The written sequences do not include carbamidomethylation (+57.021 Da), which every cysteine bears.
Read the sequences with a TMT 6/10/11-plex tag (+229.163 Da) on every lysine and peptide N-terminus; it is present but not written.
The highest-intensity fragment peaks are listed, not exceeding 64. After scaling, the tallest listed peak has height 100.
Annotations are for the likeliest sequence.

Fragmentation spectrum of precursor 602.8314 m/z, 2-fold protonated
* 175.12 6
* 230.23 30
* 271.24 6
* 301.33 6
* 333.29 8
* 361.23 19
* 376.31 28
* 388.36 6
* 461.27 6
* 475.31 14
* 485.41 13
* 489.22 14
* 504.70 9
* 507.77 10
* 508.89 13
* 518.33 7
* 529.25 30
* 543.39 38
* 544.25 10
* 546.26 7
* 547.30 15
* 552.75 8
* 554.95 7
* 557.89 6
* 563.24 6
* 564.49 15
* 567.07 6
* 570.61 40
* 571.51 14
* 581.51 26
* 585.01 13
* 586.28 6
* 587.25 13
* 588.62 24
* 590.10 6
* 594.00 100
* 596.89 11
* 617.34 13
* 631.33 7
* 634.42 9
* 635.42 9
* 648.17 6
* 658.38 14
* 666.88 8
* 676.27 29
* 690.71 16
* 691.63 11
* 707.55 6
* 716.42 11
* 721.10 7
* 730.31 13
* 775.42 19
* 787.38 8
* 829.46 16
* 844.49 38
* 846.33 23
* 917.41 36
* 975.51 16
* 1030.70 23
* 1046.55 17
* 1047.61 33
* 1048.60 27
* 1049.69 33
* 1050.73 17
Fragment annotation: {"y1": 175.12, "y6": 658.38, "y7": 787.38, "y8": 844.49, "b1": 361.23, "b3": 547.30, "b4": 676.27, "b5": 775.42, "b6": 846.33, "b7": 917.41, "b8": 1030.70, "y2-NH3": 271.24, "a1": 333.29, "b3-H2O or y5": 529.25, "parent-H2O++": 594.00}
Best hit: MGEEVAALR, probability 99%
PTMs: only the fixed ones; Molecular formula: C48[13C]4H90N13[15N]O16S; Precursor mass error: -0.2 ppm; Share of listed intensity explained: 35%; Backbone bonds with an ion: 8 of 8; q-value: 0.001; Measured neutral mass: 1203.648 Da

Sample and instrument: Taxonomy: Paratrimastix pyriformis. Conditions of this sample: material: cells; tmt channels: differential centrifugation subcellular fractions (LOPIT). The proteins underwent trypsin digestion. The peptide ions were fragmented by CID; the mass spectrometer was Orbitrap Fusion. The fragment scans are low resolution (about ±0.5 m/z).